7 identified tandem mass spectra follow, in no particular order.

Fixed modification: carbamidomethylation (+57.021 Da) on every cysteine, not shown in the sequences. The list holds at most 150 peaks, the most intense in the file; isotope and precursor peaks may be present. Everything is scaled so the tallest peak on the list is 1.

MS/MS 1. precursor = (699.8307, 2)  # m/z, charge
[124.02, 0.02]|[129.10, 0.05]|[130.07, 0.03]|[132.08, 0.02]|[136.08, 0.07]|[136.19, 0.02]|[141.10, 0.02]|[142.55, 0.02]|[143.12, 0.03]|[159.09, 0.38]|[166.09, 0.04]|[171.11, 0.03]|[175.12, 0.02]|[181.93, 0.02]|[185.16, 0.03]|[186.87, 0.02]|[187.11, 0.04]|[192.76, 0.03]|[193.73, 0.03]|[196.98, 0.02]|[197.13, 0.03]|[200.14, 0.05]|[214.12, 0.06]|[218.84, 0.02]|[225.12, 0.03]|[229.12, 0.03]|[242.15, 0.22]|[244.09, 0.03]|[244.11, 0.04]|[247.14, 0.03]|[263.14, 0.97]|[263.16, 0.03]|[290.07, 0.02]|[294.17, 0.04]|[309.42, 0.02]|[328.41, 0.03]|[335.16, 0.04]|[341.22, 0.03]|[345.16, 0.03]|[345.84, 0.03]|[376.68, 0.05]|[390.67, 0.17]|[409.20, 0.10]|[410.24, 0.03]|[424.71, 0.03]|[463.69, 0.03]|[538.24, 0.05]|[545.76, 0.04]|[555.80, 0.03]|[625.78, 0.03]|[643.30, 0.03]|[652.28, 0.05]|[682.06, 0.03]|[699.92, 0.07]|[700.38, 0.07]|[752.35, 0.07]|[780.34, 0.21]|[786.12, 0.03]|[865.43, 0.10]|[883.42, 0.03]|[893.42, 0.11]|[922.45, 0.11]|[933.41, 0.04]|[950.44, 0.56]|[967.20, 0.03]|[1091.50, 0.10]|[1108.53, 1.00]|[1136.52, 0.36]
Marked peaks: 166.09 y1 +F, 263.14 y2 +P, 294.17 b2 +RH, 409.20 b3 +D, 538.24 b4 +E, 652.28 b5 +N, 780.34 b6 +Q, 390.67 b6++, 893.42 b7 +L, 950.44 b8 +G, 1136.52 b9 +W, 933.41 b8-NH3, 752.35 a6, 865.43 a7, 922.45 a8, 1108.53 a9, 143.12 LG-CO internal, 171.11 LG internal, 242.15 QL internal, 244.09 EN internal, 244.11 GW internal, 159.09 W immonium
Call: RHDENQLGWPF [secure]
Source protein: G domain-containing protein (C18B2.5, H2KYV3)

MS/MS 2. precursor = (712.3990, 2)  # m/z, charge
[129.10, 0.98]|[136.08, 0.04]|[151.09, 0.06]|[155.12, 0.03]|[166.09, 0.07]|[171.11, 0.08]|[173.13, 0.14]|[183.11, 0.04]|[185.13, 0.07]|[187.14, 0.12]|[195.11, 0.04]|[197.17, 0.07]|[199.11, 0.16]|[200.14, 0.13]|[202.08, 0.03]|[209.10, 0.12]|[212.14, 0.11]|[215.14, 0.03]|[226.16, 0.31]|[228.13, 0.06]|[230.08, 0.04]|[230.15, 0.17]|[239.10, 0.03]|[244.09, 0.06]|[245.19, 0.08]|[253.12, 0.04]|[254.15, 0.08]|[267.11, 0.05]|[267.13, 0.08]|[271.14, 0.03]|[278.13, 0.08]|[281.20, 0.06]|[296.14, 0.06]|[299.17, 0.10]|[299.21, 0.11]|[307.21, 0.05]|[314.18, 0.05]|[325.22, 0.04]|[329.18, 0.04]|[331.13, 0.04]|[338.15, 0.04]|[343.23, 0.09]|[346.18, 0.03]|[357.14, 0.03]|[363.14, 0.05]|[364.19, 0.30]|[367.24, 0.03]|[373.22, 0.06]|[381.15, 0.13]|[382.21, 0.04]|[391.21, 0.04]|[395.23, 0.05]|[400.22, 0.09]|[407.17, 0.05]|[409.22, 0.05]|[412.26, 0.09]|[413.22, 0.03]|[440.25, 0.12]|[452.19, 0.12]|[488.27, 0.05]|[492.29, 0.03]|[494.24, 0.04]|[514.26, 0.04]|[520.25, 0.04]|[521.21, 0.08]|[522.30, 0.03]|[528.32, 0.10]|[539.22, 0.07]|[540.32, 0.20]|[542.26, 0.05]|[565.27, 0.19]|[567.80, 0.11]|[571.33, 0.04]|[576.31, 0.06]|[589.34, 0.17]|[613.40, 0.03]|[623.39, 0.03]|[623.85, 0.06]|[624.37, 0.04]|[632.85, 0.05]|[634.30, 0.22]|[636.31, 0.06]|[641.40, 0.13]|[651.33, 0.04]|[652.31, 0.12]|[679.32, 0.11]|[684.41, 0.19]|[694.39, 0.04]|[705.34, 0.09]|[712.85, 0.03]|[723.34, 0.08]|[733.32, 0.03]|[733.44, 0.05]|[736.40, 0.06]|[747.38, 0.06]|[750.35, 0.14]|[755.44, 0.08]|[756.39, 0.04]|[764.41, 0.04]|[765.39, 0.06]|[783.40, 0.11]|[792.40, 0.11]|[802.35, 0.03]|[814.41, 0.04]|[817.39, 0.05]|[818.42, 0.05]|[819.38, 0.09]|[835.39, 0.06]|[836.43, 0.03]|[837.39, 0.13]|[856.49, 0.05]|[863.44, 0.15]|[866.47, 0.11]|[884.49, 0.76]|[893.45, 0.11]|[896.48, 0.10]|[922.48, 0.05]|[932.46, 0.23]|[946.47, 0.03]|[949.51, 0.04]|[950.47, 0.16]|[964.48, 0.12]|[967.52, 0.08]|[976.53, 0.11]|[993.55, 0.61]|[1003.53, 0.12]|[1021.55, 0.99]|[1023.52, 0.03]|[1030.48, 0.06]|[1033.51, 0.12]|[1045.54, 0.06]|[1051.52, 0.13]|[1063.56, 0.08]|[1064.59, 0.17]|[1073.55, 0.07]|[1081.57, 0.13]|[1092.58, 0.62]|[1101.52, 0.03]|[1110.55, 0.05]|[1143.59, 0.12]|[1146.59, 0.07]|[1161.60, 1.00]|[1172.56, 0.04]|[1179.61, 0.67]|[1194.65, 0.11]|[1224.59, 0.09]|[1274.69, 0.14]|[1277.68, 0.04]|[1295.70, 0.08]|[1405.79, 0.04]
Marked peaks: 245.19 y2 +IL, 540.32 y5 +HAS, 783.40 y7 +NE, 896.48 y8 +I, 967.52 y9 +A, 1081.57 y10 +N, 1194.65 y11 +I, 1295.70 y12 +T, 230.15 b2 +KT, 343.23 b3 +I, 528.32 b5 +NA, 641.40 b6 +I, 755.44 b7 +N, 884.49 b8 +E, 1021.55 b9 +H, 1092.58 b10 +A, 1179.61 b11 +S, 522.30 y5-H2O, 765.39 y7-H2O, 949.51 y9-H2O, 1063.56 y10-H2O, 1277.68 y12-H2O, 212.14 b2-H2O, 325.22 b3-H2O, 440.25 b4-NH3, 623.39 b6-H2O, 624.37 b6-NH3, 866.47 b8-H2O, 1003.53 b9-H2O, 1161.60 b11-H2O, 1274.69 b12-H2O, 613.40 a6, 856.49 a8, 993.55 a9, 1064.59 a10, 185.13 AI internal, 187.14 TI-CO internal, 200.14 IN-CO internal, 209.10 HA internal, 215.14 TI internal, 228.13 IN internal, 244.09 NE internal, 267.11 EH internal, 278.13 HAS-H2O internal, 296.14 HAS internal, 299.17 INA internal, 329.18 TIN internal, 338.15 EHA internal, 363.14 NEH-H2O internal, 381.15 NEH internal, 400.22 TINA internal, 409.22 HASI internal, 412.26 INAI internal, 413.22 NAIN internal, 452.19 NEHA internal, 494.24 INEH internal
Call: KTINAINEHASIL [secure]
Source protein: MICOS complex subunit MIC60-1 (immt-1, Q22505)

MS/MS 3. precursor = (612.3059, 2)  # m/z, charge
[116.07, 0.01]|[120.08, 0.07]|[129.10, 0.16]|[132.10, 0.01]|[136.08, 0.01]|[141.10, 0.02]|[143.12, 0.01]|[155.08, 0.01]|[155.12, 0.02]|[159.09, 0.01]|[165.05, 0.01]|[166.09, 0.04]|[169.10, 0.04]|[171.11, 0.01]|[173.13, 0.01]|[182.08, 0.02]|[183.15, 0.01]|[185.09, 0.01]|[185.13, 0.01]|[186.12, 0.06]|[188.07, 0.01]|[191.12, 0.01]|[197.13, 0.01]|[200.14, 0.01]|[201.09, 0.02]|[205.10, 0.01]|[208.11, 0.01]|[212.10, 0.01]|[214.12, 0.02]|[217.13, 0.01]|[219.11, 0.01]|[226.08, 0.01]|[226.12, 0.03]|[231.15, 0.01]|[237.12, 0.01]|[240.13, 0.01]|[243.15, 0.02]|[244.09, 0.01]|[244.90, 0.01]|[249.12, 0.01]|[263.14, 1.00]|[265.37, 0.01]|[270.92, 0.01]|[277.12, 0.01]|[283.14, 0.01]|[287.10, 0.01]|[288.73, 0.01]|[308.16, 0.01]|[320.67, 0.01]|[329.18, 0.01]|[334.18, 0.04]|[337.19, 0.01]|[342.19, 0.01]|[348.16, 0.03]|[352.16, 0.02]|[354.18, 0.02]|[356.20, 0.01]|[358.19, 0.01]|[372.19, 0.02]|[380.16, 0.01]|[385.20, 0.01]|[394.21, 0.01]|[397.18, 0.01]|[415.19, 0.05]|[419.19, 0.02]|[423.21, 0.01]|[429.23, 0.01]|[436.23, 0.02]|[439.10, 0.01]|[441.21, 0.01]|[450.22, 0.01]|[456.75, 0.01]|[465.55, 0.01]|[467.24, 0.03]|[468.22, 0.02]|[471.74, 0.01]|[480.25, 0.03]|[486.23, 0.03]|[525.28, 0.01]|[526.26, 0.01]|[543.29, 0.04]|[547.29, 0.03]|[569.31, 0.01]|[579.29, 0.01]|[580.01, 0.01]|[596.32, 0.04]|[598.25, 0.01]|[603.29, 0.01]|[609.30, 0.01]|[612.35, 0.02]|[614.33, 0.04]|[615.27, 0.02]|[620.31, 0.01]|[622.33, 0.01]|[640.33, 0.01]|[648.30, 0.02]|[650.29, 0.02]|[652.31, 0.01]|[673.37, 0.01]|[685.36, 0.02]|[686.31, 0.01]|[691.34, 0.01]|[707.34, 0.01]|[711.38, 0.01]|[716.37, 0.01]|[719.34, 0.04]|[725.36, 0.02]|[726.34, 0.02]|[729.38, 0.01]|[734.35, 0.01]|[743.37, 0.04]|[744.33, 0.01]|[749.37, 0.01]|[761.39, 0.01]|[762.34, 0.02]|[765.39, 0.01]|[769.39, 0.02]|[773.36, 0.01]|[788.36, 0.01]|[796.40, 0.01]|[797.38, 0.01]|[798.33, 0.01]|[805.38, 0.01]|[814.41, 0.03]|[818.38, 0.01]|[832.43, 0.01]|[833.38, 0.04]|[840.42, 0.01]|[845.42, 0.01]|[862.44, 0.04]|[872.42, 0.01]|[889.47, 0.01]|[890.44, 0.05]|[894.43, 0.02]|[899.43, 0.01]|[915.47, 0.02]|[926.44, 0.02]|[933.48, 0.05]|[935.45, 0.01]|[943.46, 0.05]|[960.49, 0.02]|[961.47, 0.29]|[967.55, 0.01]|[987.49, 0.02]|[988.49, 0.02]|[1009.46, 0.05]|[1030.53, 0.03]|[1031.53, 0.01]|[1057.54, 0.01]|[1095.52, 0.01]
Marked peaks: 166.09 y1 +F, 263.14 y2 +P, 334.18 y3 +A, 1095.52 y10, 243.15 b2 +KN, 415.19 b4 +GD, 543.29 b5 +K, 614.33 b6 +A, 743.37 b7 +E, 372.19 b7++, 890.44 b8 +F, 961.47 b9 +A, 226.12 b2-NH3, 283.14 b3-NH3, 397.18 b4-H2O, 525.28 b5-H2O, 526.26 b5-NH3, 596.32 b6-H2O, 725.36 b7-H2O, 726.34 b7-NH3, 872.42 b8-H2O, 943.46 b9-H2O, 862.44 a8, 933.48 a9, 141.10 AP-CO internal, 169.10 AP internal, 191.12 FA-CO internal, 200.14 KA internal, 201.09 AE internal, 219.11 FA internal, 249.12 EF-CO internal, 277.12 EF internal, 287.10 NGD internal, 329.18 KAE internal, 348.16 AEF internal, 419.19 AEFA internal, 120.08 F immonium
Call: KNGDKAEFAPF [secure]

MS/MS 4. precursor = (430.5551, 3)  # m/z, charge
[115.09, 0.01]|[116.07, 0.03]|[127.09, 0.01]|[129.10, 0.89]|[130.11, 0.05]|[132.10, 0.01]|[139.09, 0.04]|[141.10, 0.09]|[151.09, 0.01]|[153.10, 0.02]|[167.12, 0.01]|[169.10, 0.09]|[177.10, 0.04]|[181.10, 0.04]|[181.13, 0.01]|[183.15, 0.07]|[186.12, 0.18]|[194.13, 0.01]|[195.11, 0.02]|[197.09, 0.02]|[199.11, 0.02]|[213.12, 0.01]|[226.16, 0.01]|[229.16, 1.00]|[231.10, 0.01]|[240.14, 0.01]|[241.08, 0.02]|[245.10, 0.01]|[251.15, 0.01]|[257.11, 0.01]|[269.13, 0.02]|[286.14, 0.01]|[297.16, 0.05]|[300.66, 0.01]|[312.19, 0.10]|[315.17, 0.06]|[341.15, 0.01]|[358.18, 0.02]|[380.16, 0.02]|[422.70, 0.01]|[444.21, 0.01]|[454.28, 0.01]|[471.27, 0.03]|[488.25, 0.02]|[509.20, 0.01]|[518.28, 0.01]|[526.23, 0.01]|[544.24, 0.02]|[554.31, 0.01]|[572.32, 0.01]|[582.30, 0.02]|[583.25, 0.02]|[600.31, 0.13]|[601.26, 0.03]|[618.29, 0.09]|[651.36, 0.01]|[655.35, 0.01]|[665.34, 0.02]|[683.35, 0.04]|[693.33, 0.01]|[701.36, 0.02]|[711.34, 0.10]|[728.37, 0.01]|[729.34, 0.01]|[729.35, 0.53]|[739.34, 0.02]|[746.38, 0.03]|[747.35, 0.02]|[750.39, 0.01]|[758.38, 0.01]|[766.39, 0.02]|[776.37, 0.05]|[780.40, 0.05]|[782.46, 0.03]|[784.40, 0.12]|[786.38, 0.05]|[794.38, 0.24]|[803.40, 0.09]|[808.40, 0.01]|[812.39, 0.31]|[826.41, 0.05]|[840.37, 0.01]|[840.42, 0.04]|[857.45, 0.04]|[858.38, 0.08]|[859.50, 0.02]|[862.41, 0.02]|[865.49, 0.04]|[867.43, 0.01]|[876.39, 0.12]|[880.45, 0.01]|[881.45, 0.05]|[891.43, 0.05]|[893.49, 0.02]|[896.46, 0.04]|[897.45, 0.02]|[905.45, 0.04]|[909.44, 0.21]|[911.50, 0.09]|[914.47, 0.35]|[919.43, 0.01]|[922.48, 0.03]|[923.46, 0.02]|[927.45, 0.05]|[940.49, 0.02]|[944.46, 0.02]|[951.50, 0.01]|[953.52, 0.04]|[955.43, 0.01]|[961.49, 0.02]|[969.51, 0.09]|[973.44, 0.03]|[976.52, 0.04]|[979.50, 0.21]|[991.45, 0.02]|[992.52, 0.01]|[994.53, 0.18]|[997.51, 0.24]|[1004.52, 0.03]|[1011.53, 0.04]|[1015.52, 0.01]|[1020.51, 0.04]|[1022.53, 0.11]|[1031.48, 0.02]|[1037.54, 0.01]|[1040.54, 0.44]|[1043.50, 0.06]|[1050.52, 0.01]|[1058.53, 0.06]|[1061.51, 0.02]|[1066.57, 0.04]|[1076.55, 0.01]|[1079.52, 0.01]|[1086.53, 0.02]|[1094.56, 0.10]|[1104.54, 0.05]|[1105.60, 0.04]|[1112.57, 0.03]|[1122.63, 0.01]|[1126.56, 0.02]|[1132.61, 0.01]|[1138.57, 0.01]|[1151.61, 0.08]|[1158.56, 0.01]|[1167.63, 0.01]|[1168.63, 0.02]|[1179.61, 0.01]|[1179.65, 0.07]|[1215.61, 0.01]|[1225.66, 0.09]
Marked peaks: 132.10 y1 +L, 229.16 y2 +P, 488.25 y8++, 1104.54 y9 +E, 186.12 b2 +GK, 315.17 b3 +E, 444.21 b4 +E, 600.31 b5 +R, 300.66 b5++, 729.35 b6 +E, 786.38 b7 +G, 914.47 b8 +K, 1061.51 b9 +M[+15.9949], 1158.56 b10 +P, 312.19 y3-CH4SO, 358.18 y3-H2O, 782.46 y7-CH4SO, 911.50 y8-CH4SO, 1040.54 y9-CH4SO, 1086.53 y9-H2O, 1168.63 y10-CH4SO, 1215.61 y10-NH3, 169.10 b2-NH3, 297.16 b3-H2O, 582.30 b5-H2O, 711.34 b6-H2O, 896.46 b8-H2O, 897.45 b8-NH3, 997.51 b9-CH4SO, 1043.50 b9-H2O, 1094.56 b10-CH4SO, 572.32 a5, 701.36 a6, 758.38 a7, 471.27 REGK internal, 544.24 EERE internal
Call: GKEEREGKM[+15.9949]PL [secure]
Source protein: Galectin (lec-5, G5EFI4)

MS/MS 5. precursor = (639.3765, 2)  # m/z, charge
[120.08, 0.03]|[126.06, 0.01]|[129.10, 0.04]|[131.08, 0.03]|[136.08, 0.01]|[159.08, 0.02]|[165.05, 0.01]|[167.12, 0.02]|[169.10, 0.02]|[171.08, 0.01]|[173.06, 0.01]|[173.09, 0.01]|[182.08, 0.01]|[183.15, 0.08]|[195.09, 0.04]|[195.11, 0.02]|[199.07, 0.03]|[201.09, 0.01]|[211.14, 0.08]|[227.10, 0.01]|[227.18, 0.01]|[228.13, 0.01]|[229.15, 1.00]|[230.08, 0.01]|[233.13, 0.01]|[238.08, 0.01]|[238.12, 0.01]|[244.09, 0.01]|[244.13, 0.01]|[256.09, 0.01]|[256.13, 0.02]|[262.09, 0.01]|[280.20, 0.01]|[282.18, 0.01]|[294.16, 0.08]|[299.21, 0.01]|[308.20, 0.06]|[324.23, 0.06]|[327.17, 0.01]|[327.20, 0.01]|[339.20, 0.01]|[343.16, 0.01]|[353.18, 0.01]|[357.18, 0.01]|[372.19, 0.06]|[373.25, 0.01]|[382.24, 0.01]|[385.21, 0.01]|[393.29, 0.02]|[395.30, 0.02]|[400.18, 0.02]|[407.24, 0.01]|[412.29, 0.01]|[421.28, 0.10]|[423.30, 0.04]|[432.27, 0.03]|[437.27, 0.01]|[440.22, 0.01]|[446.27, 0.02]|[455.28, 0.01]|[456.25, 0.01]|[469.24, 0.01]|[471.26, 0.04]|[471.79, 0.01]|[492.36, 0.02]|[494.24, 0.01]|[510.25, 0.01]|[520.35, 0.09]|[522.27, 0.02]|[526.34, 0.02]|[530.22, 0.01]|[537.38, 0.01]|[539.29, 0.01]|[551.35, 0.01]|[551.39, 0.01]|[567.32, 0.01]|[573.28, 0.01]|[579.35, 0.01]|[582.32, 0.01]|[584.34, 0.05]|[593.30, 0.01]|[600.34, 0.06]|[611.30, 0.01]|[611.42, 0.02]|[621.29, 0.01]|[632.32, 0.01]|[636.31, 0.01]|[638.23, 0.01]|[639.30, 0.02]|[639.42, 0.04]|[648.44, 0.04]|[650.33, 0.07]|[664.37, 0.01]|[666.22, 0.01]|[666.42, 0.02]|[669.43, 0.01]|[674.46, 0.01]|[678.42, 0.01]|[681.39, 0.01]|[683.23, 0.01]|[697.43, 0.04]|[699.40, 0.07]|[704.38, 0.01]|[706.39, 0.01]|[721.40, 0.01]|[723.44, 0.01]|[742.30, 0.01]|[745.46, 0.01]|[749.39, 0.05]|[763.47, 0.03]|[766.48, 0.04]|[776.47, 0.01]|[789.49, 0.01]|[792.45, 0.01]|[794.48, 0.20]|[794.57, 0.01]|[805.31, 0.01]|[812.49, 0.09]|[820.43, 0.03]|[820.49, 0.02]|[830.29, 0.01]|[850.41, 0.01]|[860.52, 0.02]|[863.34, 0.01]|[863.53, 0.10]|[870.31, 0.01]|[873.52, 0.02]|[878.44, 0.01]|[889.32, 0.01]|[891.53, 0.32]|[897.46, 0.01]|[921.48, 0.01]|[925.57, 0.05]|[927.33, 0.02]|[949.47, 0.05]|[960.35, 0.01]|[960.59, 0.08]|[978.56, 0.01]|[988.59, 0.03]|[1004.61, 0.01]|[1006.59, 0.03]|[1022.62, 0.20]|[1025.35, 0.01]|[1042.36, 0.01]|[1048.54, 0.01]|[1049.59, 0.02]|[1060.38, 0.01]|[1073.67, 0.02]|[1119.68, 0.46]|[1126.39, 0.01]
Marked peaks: 229.15 y2 +PL, 600.34 y6, 699.40 y7 +V, 812.49 y8 +L, 925.57 y9 +L, 1022.62 y10 +P, 1119.68 y11 +P, 159.08 b2 +SA, 256.13 b3 +P, 353.18 b4 +P, 579.35 b6 +LL, 678.42 b7 +V, 978.56 b10 +KDG, 211.14 y2-H2O, 282.18 y3-H2O, 339.20 y4-H2O, 582.32 y6-H2O, 681.39 y7-H2O, 794.48 y8-H2O, 1004.61 y10-H2O, 238.12 b3-H2O, 789.49 b8-NH3, 131.08 a2, 228.13 a3, 551.35 a6, 167.12 PP-CO internal, 169.10 AP internal, 173.06 DG internal, 195.11 PP internal, 227.18 LL internal, 244.09 DGA internal, 244.13 KD internal, 308.20 PPL internal, 324.23 PLL internal, 372.19 KDGA internal, 421.28 PPLL internal, 423.30 PLLV internal, 520.35 PPLLV internal, 551.39 PLLVK internal, 648.44 PPLLVK internal, 666.42 PLLVKD internal
Call: SAPPLLVKDGAPL [secure]
Source protein: Innexin-12 (inx-12, O01634)

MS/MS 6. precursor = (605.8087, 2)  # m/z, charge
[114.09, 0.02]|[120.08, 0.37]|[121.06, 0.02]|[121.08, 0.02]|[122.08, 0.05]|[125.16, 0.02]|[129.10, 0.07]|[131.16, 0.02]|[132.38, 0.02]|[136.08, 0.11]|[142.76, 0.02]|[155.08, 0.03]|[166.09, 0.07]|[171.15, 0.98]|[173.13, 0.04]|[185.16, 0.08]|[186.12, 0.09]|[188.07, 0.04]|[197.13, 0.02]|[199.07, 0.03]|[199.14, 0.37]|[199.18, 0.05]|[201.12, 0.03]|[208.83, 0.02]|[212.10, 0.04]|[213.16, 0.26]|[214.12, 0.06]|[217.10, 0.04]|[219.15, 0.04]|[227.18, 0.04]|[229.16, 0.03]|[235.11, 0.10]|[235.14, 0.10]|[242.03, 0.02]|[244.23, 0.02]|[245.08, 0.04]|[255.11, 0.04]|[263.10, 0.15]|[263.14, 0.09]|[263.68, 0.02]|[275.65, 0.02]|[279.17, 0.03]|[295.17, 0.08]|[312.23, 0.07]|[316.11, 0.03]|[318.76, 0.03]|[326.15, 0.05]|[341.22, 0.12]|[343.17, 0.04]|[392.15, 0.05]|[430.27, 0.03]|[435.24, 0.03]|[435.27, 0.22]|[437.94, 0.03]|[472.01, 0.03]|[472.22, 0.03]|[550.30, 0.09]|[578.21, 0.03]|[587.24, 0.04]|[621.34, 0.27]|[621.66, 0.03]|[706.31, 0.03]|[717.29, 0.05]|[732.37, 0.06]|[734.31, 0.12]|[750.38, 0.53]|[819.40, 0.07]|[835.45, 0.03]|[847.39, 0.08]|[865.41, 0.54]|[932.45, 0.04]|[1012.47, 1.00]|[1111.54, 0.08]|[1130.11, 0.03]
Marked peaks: 166.09 y1 +F, 279.17 y2 +L, 435.27 y3 +R, 550.30 y4 +D, 621.34 y5 +A, 750.38 y6 +E, 865.41 y7 +D, 1012.47 y8 +F, 1111.54 y9 +V, 199.14 b2 +VV, 932.45 b8, 732.37 y6-H2O, 847.39 y7-H2O, 171.15 a2, 235.11 FD-CO internal, 245.08 DE internal, 263.10 FD internal, 316.11 DEA internal, 343.17 ADR internal, 392.15 FDE internal, 472.22 EADR internal, 120.08 F immonium, 121.08 F immonium isotope
Call: VVFDEADRLF [secure]
Source protein: RNA helicase (CELE_Y94H6A.5, Q688Z3)

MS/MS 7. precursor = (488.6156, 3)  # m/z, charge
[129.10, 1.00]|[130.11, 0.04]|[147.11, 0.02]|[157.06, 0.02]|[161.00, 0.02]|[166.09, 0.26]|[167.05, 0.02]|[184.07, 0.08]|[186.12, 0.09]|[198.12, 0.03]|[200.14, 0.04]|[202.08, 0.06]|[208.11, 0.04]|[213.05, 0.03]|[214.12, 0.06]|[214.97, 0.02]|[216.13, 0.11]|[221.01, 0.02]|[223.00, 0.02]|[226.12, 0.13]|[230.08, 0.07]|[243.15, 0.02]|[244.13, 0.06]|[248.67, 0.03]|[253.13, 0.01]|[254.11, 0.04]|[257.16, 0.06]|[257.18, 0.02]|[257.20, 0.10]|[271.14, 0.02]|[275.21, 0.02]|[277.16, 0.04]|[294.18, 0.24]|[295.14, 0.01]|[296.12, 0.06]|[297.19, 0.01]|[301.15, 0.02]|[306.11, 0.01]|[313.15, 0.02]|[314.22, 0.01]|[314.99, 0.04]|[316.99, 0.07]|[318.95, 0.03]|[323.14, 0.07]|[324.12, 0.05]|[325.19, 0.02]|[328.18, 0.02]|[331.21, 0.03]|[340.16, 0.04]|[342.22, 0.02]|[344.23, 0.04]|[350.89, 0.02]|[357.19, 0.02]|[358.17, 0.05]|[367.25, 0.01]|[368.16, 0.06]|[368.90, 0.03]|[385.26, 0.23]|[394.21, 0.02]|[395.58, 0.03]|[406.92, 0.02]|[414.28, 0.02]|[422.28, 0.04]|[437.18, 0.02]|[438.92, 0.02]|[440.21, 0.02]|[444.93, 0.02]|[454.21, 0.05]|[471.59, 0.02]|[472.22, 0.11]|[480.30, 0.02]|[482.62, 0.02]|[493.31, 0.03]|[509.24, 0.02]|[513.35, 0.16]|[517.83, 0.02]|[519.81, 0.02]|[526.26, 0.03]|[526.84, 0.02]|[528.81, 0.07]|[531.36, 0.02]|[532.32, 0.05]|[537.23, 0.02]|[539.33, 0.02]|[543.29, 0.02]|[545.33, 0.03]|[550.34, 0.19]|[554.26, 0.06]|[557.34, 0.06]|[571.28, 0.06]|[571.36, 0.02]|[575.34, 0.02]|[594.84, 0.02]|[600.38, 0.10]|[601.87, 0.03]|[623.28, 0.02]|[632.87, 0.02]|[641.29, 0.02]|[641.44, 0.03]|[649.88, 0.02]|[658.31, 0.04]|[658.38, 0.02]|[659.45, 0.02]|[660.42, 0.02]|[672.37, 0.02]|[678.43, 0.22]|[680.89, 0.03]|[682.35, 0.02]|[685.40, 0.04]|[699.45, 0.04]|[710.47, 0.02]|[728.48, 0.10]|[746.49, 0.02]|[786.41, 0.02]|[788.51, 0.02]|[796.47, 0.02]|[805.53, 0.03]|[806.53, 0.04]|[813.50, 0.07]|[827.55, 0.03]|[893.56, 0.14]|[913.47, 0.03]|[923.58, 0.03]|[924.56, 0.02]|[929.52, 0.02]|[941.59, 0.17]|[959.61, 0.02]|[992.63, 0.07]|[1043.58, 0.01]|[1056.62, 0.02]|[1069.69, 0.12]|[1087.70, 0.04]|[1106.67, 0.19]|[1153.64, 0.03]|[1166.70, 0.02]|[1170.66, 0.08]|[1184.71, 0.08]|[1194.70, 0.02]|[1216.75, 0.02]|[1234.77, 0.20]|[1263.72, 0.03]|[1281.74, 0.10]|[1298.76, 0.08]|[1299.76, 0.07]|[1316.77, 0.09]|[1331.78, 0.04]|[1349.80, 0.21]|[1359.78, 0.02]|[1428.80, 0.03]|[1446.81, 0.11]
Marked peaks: 166.09 y1 +F, 294.18 y2 +K, 422.28 y3 +K, 493.31 y4 +A, 550.34 y5 +G, 678.43 y6 +K, 806.53 y7 +K, 893.56 y8 +S, 992.63 y9 +V, 1106.67 y10 +N, 1234.77 y11 +K, 1349.80 y12 +D, 230.08 b2 +ND, 358.17 b3 +K, 472.22 b4 +N, 571.28 b5 +V, 658.31 b6 +S, 786.41 b7 +K, 1170.66 b11, 1298.76 b12 +K, 649.88 b12++, 277.16 y2-NH3, 331.21 y6-NH3++, 545.33 y10-NH3++, 1216.75 y11-H2O, 1331.78 y12-H2O, 213.05 b2-NH3, 340.16 b3-H2O, 454.21 b4-H2O, 554.26 b5-NH3, 641.29 b6-NH3, 1153.64 b11-NH3, 1281.74 b12-NH3, 202.08 a2, 543.29 a5, 482.62 p-H2O+++, 257.16 KGA internal, 301.15 NVS internal, 314.22 KKG internal, 342.22 KNV internal, 344.23 SKK internal, 385.26 KKGA internal, 1299.76 b12 isotope
Call: NDKNVSKKGAKKF [secure]
Source protein: Spermatocyte protein spe-11 (spe-11, P54217)

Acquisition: The sample under study is from Caenorhabditis elegans. Cleaved with chymotrypsin.